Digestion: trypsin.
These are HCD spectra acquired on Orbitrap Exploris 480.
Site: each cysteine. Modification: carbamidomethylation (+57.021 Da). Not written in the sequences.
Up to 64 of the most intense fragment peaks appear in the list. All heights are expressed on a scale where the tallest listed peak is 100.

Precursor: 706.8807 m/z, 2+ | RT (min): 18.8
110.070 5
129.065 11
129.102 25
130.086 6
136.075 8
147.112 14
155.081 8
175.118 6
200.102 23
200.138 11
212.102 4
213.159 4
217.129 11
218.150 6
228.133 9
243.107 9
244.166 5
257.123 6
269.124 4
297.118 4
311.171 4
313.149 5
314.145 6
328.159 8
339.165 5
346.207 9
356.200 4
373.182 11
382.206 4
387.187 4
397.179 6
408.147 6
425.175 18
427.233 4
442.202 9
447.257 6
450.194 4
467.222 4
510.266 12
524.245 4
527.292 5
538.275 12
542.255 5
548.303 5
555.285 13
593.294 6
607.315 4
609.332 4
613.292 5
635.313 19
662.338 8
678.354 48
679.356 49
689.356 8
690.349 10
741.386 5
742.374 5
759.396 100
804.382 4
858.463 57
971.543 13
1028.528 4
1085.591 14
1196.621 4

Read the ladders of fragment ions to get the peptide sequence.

In neutral form, the 2+ precursor at m/z 706.8807 has a mass of 1411.747 Da.

y ions: C-terminus first, starting mass water plus a proton (19.018):
y1 147.112: +128.094 = K
y2 218.150: +71.038 = A
y ion 346.207: +128.057 = a gap consistent with Q, or A + G
y ion 447.257: +101.050 = T
y ion 548.303: +101.046 = T
y ion 662.338: +114.035 = N
y ion 759.396: +97.058 = P
y ion 858.463: +99.067 = V
y ion 971.543: +113.080 = L/I
y ion 1085.591: +114.048 = N
What remains between the final y ion and the whole peptide (MH+)? 327.16 = an open gap

Reading the b ions from the N-terminus, with a proton (1.007) as the start:
b ion 129.065: +128.058 = a gap consistent with Q, or A + G
b ion 200.102: +71.037 = A
b ion 328.159: +128.057 = Q
b ion 442.202: +114.043 = N
b ion 555.285: +113.083 = L/I

Partial sequence: <gap 128.058>AQNLVPNTT<gap 128.057>AK. Leu and Ile weigh the same, so both are written L.

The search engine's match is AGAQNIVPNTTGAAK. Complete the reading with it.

Gap 128.058 -> AG (128.059)
Gap 128.057 -> GA (128.059)
Whole peptide: calculated 1411.742 Da, measured 1411.747.

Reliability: firm, 99%
Fragment matches:
- 129.065: b2
- 129.102: y1-H2O
- 130.086: y1-NH3
- 147.112: y1
- 200.102: b3
- 200.138: y2-H2O
- 212.102: internal PN
- 213.159: internal IV
- 218.150: y2
- 228.133: internal NI
- 243.107: internal QN
- 257.123: internal GAQ
- 311.171: internal VPN
- 313.149: internal PNT
- 314.145: internal AQN
- 328.159: b4
- 346.207: y4
- 425.175: b5-NH3
- 442.202: b5
- 447.257: y5
- 527.292: a6
- 542.255: internal PNTTGA
- 548.303: y6
- 555.285: b6
- 662.338: y7
- 741.386: y8-H2O
- 742.374: y8-NH3
- 759.396: y8
- 858.463: y9
- 971.543: y10
- 1085.591: y11
- 1196.621: y12-NH3